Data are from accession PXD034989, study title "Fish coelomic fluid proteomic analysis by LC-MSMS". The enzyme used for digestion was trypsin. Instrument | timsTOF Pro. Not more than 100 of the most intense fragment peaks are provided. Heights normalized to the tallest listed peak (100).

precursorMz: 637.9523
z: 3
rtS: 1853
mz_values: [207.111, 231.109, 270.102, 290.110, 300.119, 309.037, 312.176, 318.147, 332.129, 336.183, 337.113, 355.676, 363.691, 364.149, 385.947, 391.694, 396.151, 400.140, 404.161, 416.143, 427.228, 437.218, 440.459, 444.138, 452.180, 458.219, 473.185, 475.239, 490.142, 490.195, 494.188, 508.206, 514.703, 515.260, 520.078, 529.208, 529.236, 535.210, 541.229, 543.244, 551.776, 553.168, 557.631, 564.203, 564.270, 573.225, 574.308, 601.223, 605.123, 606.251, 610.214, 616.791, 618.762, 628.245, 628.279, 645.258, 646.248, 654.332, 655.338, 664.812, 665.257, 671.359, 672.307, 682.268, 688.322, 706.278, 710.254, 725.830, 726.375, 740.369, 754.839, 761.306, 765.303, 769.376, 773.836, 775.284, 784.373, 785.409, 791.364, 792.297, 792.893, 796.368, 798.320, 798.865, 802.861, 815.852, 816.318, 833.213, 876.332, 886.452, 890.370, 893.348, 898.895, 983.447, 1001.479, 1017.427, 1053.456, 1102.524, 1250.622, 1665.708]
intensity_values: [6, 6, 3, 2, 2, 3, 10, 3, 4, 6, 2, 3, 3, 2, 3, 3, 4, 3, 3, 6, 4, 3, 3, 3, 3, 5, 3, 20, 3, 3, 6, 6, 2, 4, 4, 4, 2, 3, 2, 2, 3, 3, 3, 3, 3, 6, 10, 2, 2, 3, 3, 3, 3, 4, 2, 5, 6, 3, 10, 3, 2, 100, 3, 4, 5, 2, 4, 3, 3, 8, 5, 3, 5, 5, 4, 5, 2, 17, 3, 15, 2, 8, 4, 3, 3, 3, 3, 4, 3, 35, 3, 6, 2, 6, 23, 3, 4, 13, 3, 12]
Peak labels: 300.119 b3-NH3, 312.176 y2, 336.183 y5^2+, 364.149 internal FTD, 475.239 y3, 574.308 y4, 616.791 y10-NH3^2+, 654.332 y5-NH3, 671.359 y5, 688.322 y12-H2O^2+, 754.839 y13^2+, 785.409 y6, 886.452 y7, 1001.479 y8, 1102.524 y9, 1665.708 y15-NH3
Suggested sequence: TQSSDGSFTDTNPVYHR [99%]
Elemental formula: C80H118N24O31 | Error: -2.3 ppm | Matched intensity: 46% | Bonds covered: 9 of 16 | Residues whose order the peaks leave open: T1-S4, D5-F8, H16-R17